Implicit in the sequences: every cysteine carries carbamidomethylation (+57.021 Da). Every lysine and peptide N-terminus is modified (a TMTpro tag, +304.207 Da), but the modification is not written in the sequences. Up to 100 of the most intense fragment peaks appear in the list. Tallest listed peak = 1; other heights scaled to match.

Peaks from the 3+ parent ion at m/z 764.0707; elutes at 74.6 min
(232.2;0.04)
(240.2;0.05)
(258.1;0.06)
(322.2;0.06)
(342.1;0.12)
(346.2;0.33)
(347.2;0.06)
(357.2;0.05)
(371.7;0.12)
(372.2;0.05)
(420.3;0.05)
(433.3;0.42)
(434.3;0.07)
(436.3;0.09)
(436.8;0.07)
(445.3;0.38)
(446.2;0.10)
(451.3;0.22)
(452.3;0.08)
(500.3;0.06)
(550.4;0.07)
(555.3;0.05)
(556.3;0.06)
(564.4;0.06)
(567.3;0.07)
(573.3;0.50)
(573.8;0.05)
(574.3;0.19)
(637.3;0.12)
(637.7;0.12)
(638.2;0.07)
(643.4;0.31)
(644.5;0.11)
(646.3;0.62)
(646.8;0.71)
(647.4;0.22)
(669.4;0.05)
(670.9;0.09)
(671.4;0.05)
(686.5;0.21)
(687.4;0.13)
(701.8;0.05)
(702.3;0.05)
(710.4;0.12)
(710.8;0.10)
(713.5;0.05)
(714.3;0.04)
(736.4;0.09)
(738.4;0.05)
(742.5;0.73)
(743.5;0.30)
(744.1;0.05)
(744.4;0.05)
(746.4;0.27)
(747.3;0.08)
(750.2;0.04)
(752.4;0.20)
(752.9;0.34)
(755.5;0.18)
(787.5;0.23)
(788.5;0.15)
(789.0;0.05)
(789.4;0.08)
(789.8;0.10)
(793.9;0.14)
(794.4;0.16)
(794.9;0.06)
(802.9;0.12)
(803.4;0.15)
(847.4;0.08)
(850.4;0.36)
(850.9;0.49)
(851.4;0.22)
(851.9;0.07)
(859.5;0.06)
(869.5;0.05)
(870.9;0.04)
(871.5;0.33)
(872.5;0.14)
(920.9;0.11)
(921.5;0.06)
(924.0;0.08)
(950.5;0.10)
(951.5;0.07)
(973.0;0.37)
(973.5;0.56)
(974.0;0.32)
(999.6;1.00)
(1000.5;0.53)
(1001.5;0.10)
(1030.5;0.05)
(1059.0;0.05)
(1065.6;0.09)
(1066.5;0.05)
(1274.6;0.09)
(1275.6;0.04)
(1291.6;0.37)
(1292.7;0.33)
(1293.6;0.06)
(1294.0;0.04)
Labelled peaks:
ion	m/z
y2	232.2
y3	346.2
y4	445.3
y5	573.3
y6	686.5
y7	787.5
y8	950.5
y9	1065.6
y11	1291.6
y11^2+	646.8
y12^2+	710.4
b1	433.3
b3	643.4
b4	742.5
b4^2+	371.7
b5	871.5
b5^2+	436.3
b6	999.6
b9^2+	670.9
b10^2+	752.9
b11^2+	802.9
b12^2+	859.5
b14^2+	973.5
y5-18	555.3
y5-17	556.3
y6-17	669.4
y11-18^2+	637.3
b11-18^2+	793.9
b12-18^2+	850.4
b1 isotope	434.3
y4 isotope	446.2
b3 isotope	644.5
b4 isotope	743.5
y7 isotope	788.5
b5 isotope	872.5
y8 isotope	951.5
b6 isotope	1000.5
y9 isotope	1066.5
y11 isotope	1292.7
Peptide: QPLVEQPEDYTLQVNGR - 99%
Chemical formula: C94[13C]7H161N25[15N]2O33
Calculated monoisotopic mass: 2289.1926 Da
Precursor error: -1.0 ppm
Share of listed intensity explained: 59%
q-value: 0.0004
Order taken from the database: P2-L3, P7-E8, G16-R17

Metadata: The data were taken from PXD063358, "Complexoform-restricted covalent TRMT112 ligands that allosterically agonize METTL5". Sampled organism(s): Homo sapiens. Conditions of this sample: strain: Ramos; material: cells; extract: streptavidin enrichment of probe-labelled proteins (protein-directed ABPP); method: TMT multiplex, MS3, Orbitrap; multiplexed conditions: DMSO or competitors FWG-1A, FWG-1B, FWG-2A, FWG-2B (50 µM, 3 h) followed by alkyne probes FWG-3A, FWG-3B, FWG-4A, FWG-4B (10 µM, 1 h); fraction: 05. The proteins were cleaved with trypsin. Note that fragmentation was by CID. Fragment masses are of low resolution, good to about 0.5 m/z.